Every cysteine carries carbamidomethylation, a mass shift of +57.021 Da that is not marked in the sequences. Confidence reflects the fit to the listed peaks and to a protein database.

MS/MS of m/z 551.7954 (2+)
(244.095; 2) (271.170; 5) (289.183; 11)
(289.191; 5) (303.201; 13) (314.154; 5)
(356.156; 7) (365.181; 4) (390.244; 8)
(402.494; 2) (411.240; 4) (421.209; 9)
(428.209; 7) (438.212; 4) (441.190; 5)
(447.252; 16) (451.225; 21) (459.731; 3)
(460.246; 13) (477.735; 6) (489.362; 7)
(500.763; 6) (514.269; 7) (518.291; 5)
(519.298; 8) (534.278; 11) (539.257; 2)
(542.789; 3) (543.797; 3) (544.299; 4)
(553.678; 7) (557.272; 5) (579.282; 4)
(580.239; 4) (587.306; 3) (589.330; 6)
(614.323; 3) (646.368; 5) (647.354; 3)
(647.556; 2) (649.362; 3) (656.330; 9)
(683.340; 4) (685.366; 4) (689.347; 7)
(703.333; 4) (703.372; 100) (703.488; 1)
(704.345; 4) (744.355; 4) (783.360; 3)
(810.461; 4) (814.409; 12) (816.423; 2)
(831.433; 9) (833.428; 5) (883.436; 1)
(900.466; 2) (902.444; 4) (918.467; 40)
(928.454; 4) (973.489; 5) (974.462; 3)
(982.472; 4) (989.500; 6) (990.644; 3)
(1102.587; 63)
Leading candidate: LASQGGAAGSGVK, probability 0.99
Calculated monoisotopic mass: 1101.5778 Da; Bond coverage: 8 of 12; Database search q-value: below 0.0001; Protein: RagB/SusD domain protein (Fjoh_4094, A5FCG9); Residues: 330-342; Precursor neutral mass: 1101.576 Da; Residues the ladder does not order: G9-S10, G11-K13
Matched peaks: y3 303.20, y5 447.25, y11-17(2+) 451.23, y11(2+) 459.73, b6 514.27, y6 518.29, prec-18(2+) 542.79, y7 589.33, b8 656.33, y9-18 685.37, y9 703.37, b10-17 783.36, y10-17 814.41, y10 831.43, y11-18 900.47, y11 918.47, y12 989.50, prec 1102.59

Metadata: Sample: Flavobacterium johnsoniae. Experimental condition: medium: CYE medium. Proteolysis was carried out with trypsin. Run on timsTOF Pro.